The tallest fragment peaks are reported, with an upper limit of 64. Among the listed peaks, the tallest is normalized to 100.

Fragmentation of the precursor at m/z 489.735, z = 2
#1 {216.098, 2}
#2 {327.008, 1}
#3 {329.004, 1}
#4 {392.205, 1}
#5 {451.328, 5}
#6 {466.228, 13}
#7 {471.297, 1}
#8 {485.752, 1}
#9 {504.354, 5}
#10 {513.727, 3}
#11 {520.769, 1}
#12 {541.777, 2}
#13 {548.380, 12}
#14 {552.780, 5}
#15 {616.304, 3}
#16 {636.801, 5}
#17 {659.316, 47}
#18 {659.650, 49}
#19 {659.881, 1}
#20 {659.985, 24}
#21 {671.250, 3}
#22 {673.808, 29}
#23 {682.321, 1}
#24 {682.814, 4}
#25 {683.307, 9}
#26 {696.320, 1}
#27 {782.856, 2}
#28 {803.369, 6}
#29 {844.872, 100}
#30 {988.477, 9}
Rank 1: TNFPSEQR (weak)
Fragment annotation: b2 216.10 | y5 616.30

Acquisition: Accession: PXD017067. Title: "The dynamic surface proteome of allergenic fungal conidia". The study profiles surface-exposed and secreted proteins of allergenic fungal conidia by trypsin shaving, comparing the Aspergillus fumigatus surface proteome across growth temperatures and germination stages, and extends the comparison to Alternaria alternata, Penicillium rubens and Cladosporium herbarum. Sample conditions: material: resting conidia. Proteolytic enzyme: trypsin. Spectra from Q Exactive.